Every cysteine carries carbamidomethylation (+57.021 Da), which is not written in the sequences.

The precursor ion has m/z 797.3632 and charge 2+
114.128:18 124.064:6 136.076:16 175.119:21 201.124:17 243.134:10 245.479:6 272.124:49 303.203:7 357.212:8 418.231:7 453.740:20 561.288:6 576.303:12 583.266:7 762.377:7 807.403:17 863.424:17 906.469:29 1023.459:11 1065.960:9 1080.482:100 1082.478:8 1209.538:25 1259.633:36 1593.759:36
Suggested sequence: VGDLEGCTWSADGVK - 99%
Modified residues: only the fixed ones | Molecular formula: C67H104N18O25S | Matched intensity: 48% | Bond coverage: 9 of 14 | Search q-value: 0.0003 | Precursor neutral mass: 1592.712 Da | Stretches of unproven order: V1-D3, S10-A11, G13-K15
Peak labels:
114.128 18 ?
124.064 6 ?
136.076 16 ?
175.119 21 ?
201.124 17 ?
243.134 10 int(LE)
245.479 6 ?
272.124 49 b3
303.203 7 y3
357.212 8 ?
418.231 7 y4
453.740 20 ?
561.288 6 ?
576.303 12 y6
583.266 7 ?
762.377 7 y7
807.403 17 ?
863.424 17 y8
906.469 29 ?
1023.459 11 y9
1065.960 9 ?
1080.482 100 y10
1082.478 8 ?
1209.538 25 y11
1259.633 36 ?
1593.759 36 ?

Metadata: Species sampled: Pseudomonas aeruginosa BWHPSA046. Recorded for this sample: strain: PAO1; material: total cell lysate; extract: streptavidin enrichment of desthiobiotin-clicked proteins. Cleavage enzyme: trypsin. The experiment used Q Exactive Plus as its mass spectrometer. Multiply charged fragments may be listed at their singly charged m/z, since the data were charge-deconvoluted.